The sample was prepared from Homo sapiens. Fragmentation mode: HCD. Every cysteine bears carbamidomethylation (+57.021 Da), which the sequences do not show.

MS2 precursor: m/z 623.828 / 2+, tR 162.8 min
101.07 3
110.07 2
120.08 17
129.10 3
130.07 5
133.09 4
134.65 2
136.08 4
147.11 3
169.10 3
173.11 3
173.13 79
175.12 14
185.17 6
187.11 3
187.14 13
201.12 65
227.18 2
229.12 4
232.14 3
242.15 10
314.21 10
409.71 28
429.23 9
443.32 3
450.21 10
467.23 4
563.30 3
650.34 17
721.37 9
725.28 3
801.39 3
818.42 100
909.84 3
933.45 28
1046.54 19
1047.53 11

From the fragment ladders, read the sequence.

With a charge of 2+, the precursor at m/z 623.828 amounts to 1245.641 Da as a neutral molecule.

y ions, from the C-terminus, starting at water plus a proton (19.018):
y1 175.12: +156.10 = R
y2 232.14: +57.02 = G
y4 450.21: +218.07 = a gap that fits A + M(+15.99), or M + S (order open)
y5 563.30: +113.09 = L/I
y6 650.34: +87.04 = S
y7 721.37: +71.03 = A
y8 818.42: +97.05 = P
y9 933.45: +115.03 = D
What remains between the final y ion and the whole peptide (MH+)? 313.20 = a gap, left open

b fragments, read from the N-terminus, starting with one proton (1.007):
b2 201.12: +200.11 = a gap that fits L/I + S, or T + V (order open)
b3 314.21: +113.09 = L/I
b4 429.23: +115.02 = D

The steps fix (200.11 Da)LDPASL(218.07 Da)GR, where a mass stands for residues that they leave open. Each L may be isoleucine.

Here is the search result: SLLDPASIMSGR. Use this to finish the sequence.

The gap of 200.11 is SL, calculated 200.116.
The gap of 218.07 is MS, calculated 218.073.
Whole peptide: calculated 1245.639 Da, measured 1245.641.

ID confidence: 99%
Peaks accounted for: 169.10: int PA | 173.13: a2+ | 175.12: y1+ | 201.12: b2+ | 227.18: int LL | 229.12: int LD | 232.14: y2+ | 314.21: b3+ | 409.71: y8++ | 429.23: b4+ | 450.21: y4+ | 467.23: y9++ | 563.30: y5+ | 650.34: y6+ | 721.37: y7+ | 801.39: y8-NH3+ | 818.42: y8+ | 933.45: y9+